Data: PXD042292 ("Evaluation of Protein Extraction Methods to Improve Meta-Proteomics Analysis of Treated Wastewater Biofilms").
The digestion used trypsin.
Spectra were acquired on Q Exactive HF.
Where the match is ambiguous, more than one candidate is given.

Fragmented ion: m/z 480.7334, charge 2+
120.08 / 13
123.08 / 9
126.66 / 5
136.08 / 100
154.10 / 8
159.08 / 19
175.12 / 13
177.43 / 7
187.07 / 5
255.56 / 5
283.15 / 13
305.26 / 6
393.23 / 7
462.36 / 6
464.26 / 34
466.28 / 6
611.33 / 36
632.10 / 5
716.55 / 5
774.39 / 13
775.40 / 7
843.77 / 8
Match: DAYFAAFR
Estimated confidence: 0.99
Modified residues: none
Monoisotopic mass: 959.4501 Da
Precursor mass error: +2.2 ppm
Matched intensity: 72%
Bond coverage: 5 of 7
Organism: Escherichia coli
Neutral mass: 959.452 Da
Residues the ladder does not order: D1-A2, A6-F7
Peak identities: 120.08 immonium F | 136.08 immonium Y | 159.08 a2 | 175.12 y1 | 187.07 b2 | 393.23 y3 | 464.26 y4 | 611.33 y5 | 774.39 y6